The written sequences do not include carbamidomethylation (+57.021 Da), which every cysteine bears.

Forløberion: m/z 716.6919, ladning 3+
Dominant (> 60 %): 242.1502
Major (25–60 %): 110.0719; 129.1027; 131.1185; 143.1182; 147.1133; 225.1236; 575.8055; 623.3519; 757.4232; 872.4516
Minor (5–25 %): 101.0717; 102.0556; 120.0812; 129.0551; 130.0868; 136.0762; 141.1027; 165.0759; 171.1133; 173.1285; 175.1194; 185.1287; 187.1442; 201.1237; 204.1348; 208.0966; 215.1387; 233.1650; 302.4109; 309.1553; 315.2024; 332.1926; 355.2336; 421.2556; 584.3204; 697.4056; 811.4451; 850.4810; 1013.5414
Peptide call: LQIASDENYK(gg)DPTNLQGK
Confidence in the match: 90%
Could also be: none found
Theoretical neutral mass: 2147.0495 Da; Error: +2.0 ppm; Share of listed intensity explained: 44%; Precursor neutral mass: 2147.054 Da
Fragment annotation: 242.1502 = b2 | 757.4232 = y7 | 225.1236 = b2-NH3 | 147.1133 = y1 | 129.1027 = y1-H2O | 872.4516 = y8 | 204.1348 = y2 | 136.0762 = immonium Y | 130.0868 = y1-NH3 | 332.1926 = y3 | 102.0556 = immonium E | 101.0717 = immonium Q | 355.2336 = b3
Likely interfering peptide: VAIHYINPPNPAK (2+), giving 171.1133 = b2 | 315.2024 = y3 | 421.2556 = b4 | 584.3204 = b5 | 623.3519 = y6 | 697.4056 = b6 | 811.4451 = b7 | 850.4810 = y8 | 1013.5414 = y9

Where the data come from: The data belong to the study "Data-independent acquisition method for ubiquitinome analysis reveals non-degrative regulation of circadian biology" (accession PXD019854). Source organism: Homo sapiens. Recorded for this sample: strain: U2OS; material: cells; treatment: MG132 (proteasome inhibitor); dose: 10 µM; time: 4 h; medium: DMEM with 10% fetal bovine serum; extract: diGly (K-ε-GG) antibody enrichment; fraction: pool P2. The proteins were cleaved with trypsin. Spectra were recorded on Q Exactive using HCD fragmentation.